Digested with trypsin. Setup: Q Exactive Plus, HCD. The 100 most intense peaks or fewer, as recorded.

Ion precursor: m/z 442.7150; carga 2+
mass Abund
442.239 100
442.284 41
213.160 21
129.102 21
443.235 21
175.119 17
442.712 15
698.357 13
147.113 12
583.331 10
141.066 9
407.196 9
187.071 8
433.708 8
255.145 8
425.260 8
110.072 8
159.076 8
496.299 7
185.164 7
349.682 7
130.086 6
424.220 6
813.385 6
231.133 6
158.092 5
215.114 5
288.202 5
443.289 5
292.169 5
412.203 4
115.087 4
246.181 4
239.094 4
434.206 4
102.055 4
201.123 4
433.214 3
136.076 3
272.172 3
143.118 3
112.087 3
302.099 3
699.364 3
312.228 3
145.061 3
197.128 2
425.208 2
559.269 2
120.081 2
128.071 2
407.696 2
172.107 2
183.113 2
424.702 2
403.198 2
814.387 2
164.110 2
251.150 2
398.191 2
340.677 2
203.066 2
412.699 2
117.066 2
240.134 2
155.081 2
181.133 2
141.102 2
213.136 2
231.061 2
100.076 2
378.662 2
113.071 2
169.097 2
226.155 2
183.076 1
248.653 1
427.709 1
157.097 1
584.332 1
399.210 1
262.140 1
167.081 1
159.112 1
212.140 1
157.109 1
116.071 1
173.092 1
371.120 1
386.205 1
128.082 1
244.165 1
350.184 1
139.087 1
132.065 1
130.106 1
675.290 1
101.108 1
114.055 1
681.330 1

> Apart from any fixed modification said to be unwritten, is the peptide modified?
Negative.

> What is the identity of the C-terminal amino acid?
Arginine, i.e. R.

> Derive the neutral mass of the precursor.
First m/z − 1.00728, then × 2: 883.415 Da.

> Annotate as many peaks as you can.
175.12 -> y(1)+ +R; 288.20 -> y(2)+ +L; 425.26 -> y(3)+ +H; 496.30 -> y(4)+ +A; 248.65 -> y(4)++; 583.33 -> y(5)+ +S; 292.17 -> y(5)++; 698.36 -> y(6)+ +D; 349.68 -> y(6)++; 813.39 -> y(7)+ +D; 407.20 -> y(7)++; 187.07 -> b(2)+ +AD; 302.10 -> b(3)+ +D; 157.11 -> y(1)-H2O+; 158.09 -> y(1)-NH3+; 681.33 -> y(6)-NH3+; 340.68 -> y(6)-H2O++; 398.19 -> y(7)-H2O++; 371.12 -> b(4)-H2O+; 159.08 -> a(2)+; 433.71 -> precursor-H2O++; 442.71 -> precursor++; 110.07 -> Imm-H; 112.09 -> Imm-R-NH3; 350.18 -> y(6)++ iso1; 407.70 -> y(7)++ iso1; 434.21 -> precursor-H2O++ iso1; 584.33 -> y(5)+ iso1; 699.36 -> y(6)+ iso1; 814.39 -> y(7)+ iso1

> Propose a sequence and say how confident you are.
* ADDSAHLR (confident)

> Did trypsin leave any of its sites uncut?
Missed cleavages: none.

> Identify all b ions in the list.
b2 and b3.